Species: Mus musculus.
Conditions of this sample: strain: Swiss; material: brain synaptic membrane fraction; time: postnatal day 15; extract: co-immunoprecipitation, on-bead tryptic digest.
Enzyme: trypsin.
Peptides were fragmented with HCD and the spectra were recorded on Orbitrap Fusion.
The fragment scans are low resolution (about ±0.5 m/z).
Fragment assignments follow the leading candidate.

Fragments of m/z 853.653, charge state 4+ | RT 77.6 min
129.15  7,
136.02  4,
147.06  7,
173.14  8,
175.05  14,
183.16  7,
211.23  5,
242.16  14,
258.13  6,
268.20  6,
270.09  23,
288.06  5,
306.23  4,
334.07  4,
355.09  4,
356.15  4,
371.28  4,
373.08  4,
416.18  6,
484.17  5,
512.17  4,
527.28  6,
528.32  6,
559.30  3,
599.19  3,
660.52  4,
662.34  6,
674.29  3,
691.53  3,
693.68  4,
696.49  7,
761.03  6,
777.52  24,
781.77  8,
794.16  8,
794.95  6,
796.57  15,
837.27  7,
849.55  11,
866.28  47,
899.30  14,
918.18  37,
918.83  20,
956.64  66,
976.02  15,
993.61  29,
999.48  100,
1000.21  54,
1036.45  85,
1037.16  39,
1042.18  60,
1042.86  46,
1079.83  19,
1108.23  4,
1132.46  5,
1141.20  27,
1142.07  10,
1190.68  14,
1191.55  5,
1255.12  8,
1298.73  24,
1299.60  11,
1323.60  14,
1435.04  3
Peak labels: 147.06: a2 | 175.05: y1 or b2 | 270.09: b3-18 | 288.06: b3 | 416.18: b4 | 527.28: b5-18 | 696.49: y11^2 | 794.16: y20^3 | 796.57: y13^2 | 837.27: y21^3 | 866.28: y22^3 | 899.30: y23^3 | 918.83: y15^2 | 956.64: y25^3 | 976.02: y16^2 | 993.61: y26-18^3 | 999.48: y26^3 | 1042.18: y27^3 | 1079.83: y28^3 or b29^3 | 1141.20: y19^2 | 1190.68: y20^2 | 1255.12: y21^2 | 1298.73: y22^2
Likeliest peptide: SSIQEDGVSEVSDKDEDSLASTRELIEMWR
Probability correct: 99%
Modified residues: none; Calculated monoisotopic mass: 3410.5784 Da; Backbone bonds with an ion: 12 of 29; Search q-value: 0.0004; Protein: tRNA methyltransferase 10 homolog C (Trmt10c, Q3UFY8); Organism: Mus musculus; Measured neutral mass: 3410.583 Da; Stretches of unproven order: S1-I3, D6-G7, S12-K14, E16-D17, S18-L19, A20-R30